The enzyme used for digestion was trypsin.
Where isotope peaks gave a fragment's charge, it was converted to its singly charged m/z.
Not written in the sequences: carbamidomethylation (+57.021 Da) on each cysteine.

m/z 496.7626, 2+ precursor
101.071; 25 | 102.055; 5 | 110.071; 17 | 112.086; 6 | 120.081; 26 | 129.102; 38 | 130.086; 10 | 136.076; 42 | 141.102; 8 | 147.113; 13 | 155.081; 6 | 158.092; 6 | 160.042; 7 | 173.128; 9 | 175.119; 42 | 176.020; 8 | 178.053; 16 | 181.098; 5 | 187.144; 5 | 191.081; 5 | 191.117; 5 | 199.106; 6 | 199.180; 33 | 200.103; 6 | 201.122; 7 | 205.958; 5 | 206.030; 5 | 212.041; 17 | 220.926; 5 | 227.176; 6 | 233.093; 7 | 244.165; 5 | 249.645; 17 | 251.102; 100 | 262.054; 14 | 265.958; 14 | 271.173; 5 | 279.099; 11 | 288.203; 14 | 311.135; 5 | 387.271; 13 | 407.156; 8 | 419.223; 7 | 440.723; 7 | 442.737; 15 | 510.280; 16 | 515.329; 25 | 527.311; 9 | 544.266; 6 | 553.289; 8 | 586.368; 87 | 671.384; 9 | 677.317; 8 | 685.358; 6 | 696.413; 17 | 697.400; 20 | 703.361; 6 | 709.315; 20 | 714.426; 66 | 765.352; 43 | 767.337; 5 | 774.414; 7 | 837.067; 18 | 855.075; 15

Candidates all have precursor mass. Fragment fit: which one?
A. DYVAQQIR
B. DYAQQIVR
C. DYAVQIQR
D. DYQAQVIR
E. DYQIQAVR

D, which is DYQAQVIR.

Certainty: very strong
Matched peaks:
101.071  imm. Q
112.086  imm. R-NH3
136.076  imm. Y
158.092  y1-NH3
175.119  y1
200.103  QA internal
251.102  a2
271.173  y2-NH3
279.099  b2
288.203  y2
387.271  y3
407.156  b3
515.329  y4
586.368  y5
697.400  y6-NH3
714.426  y6